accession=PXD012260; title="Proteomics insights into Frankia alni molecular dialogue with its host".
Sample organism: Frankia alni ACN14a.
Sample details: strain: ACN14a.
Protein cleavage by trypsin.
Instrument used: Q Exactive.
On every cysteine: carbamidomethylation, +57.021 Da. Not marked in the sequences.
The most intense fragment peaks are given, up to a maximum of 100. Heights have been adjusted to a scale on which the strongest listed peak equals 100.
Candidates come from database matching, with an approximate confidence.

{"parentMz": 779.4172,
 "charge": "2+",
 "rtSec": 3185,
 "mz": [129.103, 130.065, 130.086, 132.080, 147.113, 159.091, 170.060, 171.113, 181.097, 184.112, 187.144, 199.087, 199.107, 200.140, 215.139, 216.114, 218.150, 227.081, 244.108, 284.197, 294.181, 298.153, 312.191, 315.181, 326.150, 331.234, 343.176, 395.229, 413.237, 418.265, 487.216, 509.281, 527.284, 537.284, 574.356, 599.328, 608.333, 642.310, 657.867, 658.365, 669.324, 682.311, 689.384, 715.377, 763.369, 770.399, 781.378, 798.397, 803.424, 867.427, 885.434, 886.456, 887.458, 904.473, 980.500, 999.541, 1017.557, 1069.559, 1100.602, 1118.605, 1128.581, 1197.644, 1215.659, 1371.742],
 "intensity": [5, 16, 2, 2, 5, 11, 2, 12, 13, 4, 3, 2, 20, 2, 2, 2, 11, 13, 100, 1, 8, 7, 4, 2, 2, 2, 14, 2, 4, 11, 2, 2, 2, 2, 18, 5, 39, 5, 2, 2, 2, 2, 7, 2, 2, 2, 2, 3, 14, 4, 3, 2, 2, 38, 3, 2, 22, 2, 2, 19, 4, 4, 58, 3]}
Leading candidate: WGVPTITNDGVSIAK
Assignment confidence: 0.99
Modifications: none; Formula: C70H112N18O22; Monoisotopic mass: 1556.8199 Da; Share of listed intensity explained: 85%; Cleavages seen: 13 of 14; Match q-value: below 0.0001; Neutral mass: 1556.820 Da; Order taken from the database: G10-V11
Assignments:
- 129.103: y1-H2O
- 130.086: y1-NH3
- 147.113: y1
- 159.091: immonium W
- 171.113: int PT-CO
- 181.097: int PT-H2O
- 187.144: int TI-CO
- 199.107: int PT
- 200.140: y2-H2O
- 215.139: int TI
- 216.114: a2
- 218.150: y2
- 244.108: b2
- 294.181: int PTI-H2O
- 312.191: int PTI
- 315.181: a3
- 331.234: y3
- 343.176: b3
- 413.237: int PTIT
- 418.265: y4
- 509.281: y10 2+
- 527.284: int PTITN
- 574.356: y6
- 599.328: y12-H2O 2+
- 608.333: y12 2+
- 642.310: int PTITND
- 657.867: y13 2+
- 658.365: y13 2+ isotope
- 689.384: y7
- 803.424: y8
- 886.456: y9-H2O
- 904.473: y9
- 999.541: y10-H2O
- 1017.557: y10
- 1100.602: y11-H2O
- 1118.605: y11
- 1197.644: y12-H2O
- 1215.659: y12
- 1371.742: y14